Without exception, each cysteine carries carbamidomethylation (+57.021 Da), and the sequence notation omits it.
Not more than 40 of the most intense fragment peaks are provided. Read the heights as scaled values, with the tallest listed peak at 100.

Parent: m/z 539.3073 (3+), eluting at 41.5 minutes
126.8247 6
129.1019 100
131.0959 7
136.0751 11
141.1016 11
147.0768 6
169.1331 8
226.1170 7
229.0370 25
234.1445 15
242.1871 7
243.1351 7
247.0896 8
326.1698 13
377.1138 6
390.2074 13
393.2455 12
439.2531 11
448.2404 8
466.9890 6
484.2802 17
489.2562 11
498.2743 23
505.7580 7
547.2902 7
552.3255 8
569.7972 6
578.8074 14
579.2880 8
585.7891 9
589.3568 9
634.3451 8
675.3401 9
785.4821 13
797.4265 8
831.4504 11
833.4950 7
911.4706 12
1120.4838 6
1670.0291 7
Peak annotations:
  234.1445 y2 +KS
  589.3568 y5 +EII
  785.4821 y7 +PV
  393.2455 y7++
  129.1019 b2++ +KK
  831.4504 b7
  578.8074 b10++ +PVE
  911.4706 b8-NH3
  569.7972 b10-H2O++
  326.1698 internal-PVE
  377.1138 internal-CES
Top candidate: KKVVCESPVEIIKS
Certainty: 0.90
Mods: only the fixed ones
Formula: C71H126N18O22S
Explained intensity: 43%
Species: Homo sapiens
Residues the ladder does not order: V3-S7, P8-V9, K13-S14

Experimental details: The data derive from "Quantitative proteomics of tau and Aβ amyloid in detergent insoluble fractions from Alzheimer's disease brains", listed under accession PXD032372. Species: Homo sapiens. Sarkosyl-insoluble pellets from frontal cortex of Alzheimer's disease brains were analysed by quantitative proteomics to measure amyloid-beta and tau peptides and their modifications. All runs are from AD brains; there is no control group. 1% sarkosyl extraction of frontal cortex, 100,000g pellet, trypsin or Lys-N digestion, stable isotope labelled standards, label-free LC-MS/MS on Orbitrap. Sample conditions: material: frontal cortex; clinical group: Alzheimer's disease. The proteins underwent Lys-N digestion. Fragmentation by HCD; spectra measured on Orbitrap Eclipse.